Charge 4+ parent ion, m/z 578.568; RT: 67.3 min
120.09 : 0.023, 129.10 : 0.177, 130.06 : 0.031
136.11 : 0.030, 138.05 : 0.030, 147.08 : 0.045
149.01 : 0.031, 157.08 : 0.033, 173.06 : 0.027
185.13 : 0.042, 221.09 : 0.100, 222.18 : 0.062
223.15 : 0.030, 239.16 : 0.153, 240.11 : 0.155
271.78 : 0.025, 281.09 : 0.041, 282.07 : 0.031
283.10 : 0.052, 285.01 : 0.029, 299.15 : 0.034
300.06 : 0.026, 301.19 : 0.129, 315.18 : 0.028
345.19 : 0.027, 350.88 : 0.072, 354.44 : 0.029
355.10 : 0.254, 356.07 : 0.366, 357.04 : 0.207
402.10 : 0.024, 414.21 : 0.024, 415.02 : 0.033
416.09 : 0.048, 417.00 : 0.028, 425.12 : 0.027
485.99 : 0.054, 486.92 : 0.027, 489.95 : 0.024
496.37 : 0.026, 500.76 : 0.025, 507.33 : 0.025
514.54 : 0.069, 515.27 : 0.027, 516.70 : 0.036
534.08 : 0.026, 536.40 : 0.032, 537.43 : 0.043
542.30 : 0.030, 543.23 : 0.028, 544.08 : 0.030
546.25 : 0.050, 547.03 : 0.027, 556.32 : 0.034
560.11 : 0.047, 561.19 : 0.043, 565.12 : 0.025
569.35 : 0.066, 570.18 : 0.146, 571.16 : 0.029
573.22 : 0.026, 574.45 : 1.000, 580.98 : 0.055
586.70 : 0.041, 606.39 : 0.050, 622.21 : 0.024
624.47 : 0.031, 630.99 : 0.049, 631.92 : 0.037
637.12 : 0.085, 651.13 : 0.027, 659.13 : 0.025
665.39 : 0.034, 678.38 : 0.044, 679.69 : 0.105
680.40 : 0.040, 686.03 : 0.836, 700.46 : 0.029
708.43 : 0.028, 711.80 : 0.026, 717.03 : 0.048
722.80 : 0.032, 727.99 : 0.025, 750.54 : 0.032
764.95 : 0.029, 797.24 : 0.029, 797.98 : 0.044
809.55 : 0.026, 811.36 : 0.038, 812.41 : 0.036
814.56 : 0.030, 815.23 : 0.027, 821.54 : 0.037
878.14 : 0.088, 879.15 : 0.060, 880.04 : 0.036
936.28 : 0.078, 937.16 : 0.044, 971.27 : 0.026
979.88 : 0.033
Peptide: QKPSLEEQVIKESDASKIPGK
Confidence: 99%
Modifications: none | Formula: C100H171N27O35 | Calculated mass: 2310.2431 Da | Intensity explained: 40% | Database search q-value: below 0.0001 | From protein: Kinectin (Ktn1, Q61595) | Location: 121-141 | Taxon: Mus musculus
Assignments: {"129.10": "b2 2+ or y1-H2O", "147.08": "y1", "221.09": "b4 2+", "239.16": "b2-H2O", "240.11": "b2-NH3", "301.19": "y3", "414.21": "y4", "542.30": "y5", "574.45": "prec-H2O 4+", "637.12": "y12 2+", "686.03": "y19 3+", "700.46": "y7"}

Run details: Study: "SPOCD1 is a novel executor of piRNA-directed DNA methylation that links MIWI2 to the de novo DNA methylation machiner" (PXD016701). Derived from Mus musculus. The study asks how the piRNA-guided protein MIWI2 directs de novo DNA methylation of young transposable elements in male foetal germ cells. Anti-HA affinity purifications from foetal testes of mice carrying HA-tagged SPOCD1 were compared with the same purification from wild-type testes to find SPOCD1-associated proteins, with lysates treated with benzonase. The protease used was trypsin. The spectra come from Orbitrap Fusion Lumos, and fragmentation was by HCD. Fragment tolerance: 0.5 m/z.